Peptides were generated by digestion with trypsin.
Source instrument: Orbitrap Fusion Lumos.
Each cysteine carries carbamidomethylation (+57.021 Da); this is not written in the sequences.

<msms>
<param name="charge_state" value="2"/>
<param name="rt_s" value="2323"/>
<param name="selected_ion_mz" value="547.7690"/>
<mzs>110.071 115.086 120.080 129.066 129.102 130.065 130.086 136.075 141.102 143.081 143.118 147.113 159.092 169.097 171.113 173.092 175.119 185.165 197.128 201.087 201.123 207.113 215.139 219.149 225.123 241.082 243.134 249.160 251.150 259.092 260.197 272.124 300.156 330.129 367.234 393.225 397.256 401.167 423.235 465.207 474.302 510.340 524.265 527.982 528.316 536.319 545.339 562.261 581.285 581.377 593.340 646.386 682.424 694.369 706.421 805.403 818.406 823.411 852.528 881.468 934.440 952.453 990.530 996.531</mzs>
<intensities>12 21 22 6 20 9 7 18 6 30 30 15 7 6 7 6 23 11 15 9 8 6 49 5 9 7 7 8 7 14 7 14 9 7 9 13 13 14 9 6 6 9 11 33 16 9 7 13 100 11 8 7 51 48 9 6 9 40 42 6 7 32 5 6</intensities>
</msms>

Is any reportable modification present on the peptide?
No, none to report.

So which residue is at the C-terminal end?
Arginine, R.

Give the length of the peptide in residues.
Its length is 10 residues.

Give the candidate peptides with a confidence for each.
AAEEIGMFAR 99%

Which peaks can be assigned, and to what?
581.285 = y5, 694.369 = y6, 823.411 = y7, 952.453 = y8, 143.081 = b2, 175.119 = y1, 120.080 = imm F, 115.086 = a2, 401.167 = b4, 272.124 = b3, 393.225 = y3, 524.265 = y4, 330.129 = AEE internal, 934.440 = y8-H2O, 805.403 = y7-H2O
Probable co-eluting peptide: ELGITALHIK [z=2] - 147.113 = y1, 243.134 = b2, 260.197 = y2, 300.156 = b3, 397.256 = y3, 510.340 = y4, 581.377 = y5, 682.424 = y6, 852.528 = y8